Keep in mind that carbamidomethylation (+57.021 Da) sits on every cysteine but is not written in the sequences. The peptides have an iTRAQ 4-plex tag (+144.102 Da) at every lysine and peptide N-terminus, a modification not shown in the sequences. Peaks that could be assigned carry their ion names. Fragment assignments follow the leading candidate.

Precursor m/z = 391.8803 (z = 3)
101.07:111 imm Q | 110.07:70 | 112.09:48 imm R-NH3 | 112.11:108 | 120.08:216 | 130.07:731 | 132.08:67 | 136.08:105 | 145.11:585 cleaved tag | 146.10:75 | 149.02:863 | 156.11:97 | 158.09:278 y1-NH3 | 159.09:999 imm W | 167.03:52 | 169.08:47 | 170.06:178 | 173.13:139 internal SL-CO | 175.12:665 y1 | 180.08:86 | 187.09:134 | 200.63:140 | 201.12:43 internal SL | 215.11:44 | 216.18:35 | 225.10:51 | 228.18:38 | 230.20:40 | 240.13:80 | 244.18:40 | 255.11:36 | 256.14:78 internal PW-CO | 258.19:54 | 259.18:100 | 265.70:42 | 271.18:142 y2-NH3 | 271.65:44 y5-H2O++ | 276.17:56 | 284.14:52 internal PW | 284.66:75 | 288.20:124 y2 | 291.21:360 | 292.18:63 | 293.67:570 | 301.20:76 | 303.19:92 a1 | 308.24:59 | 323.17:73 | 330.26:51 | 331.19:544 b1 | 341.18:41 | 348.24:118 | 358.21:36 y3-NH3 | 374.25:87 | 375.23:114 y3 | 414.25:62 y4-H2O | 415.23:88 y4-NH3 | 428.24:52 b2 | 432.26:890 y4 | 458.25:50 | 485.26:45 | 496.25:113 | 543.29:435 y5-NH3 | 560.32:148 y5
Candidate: WPWQGSLR, probability 0.99
Chemical formula: C53[13C]3H80N15[15N]O12
Calculated mass: 1172.6213 Da
Error: -1.9 ppm
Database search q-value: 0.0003
Protein: Testisin (Prss21, Q9JHJ7)
Taxon: Mus musculus

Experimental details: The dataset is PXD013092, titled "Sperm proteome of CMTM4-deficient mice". Species sampled: Mus musculus. The sample: material: sperm; itraq mix: Cmtm4 knockout and wild type. Digestion protease: trypsin. The spectra were recorded on Q Exactive.